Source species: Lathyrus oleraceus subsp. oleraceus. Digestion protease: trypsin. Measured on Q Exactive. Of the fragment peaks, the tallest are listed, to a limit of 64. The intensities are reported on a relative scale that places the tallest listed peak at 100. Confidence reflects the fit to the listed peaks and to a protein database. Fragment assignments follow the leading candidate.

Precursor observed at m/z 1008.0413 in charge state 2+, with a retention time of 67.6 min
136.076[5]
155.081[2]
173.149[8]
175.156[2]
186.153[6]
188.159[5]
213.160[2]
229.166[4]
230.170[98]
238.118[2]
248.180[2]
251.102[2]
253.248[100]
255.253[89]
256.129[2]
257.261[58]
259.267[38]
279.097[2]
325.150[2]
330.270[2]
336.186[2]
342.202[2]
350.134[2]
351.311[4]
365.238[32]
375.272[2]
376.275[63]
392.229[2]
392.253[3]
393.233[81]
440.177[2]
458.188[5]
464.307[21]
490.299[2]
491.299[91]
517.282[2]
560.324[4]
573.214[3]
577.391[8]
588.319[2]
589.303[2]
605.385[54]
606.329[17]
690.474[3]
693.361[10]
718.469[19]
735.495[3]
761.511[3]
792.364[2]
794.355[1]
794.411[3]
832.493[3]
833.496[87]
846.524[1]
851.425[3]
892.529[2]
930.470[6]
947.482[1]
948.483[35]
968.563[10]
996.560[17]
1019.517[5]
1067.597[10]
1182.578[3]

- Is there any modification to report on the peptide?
  Yes, it is modified: a TMT 6/10/11-plex tag on the N-terminus, deamidation on N12 and a TMT 6/10/11-plex tag on K14.

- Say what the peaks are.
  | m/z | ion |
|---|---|
| 230.170 | intact tag |
| 491.299 | y2 |
| 833.496 | b5 |
| 393.233 | b1 |
| 376.275 | y1 |
| 605.385 | b3 |
| 948.483 | y7 |
| 365.238 | a1 |
| 464.307 | a2 |
| 718.469 | b4 |
| 996.560 | b6 |
| 606.329 | y3 |
| 1067.597 | b7 |
| 968.563 | a6 |
| 693.361 | y4 |
| 577.391 | a3 |
| 930.470 | y7-H2O |
| 458.188 | PGTSN[Deamidated] internal |
| 1019.517 | y8 |
| 136.076 | immonium Y |
| 573.214 | PGTSN[Deamidated]D internal |
| 851.425 | y6 |
| 1182.578 | y9 |
| 690.474 | a4 |
| 794.411 | y5 |
| 213.160 | VL internal |
| 155.081 | PG internal |
| 350.134 | DYA internal |
| 238.118 | PGT-H2O internal |
| 589.303 | y3-NH3 |
| 279.097 | DY internal |
| 251.102 | DY-CO internal |
| 256.129 | PGT internal |
| 342.202 | LLD internal |
| 588.319 | y3-H2O |

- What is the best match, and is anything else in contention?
  1. [TMT6plex]-YVLLDYAPGTSN[Deamidated]DK[TMT6plex] 99%

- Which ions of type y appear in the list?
  y1, y2, y3, y4, y5, y6, y7, y8 and y9.

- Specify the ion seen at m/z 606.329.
  Ion y3 is the peak at m/z 606.329: the last 3 residues (NDK), charge 1+.

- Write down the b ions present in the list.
  b1, b3, b4, b5, b6 and b7.

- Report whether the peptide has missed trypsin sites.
  It has none.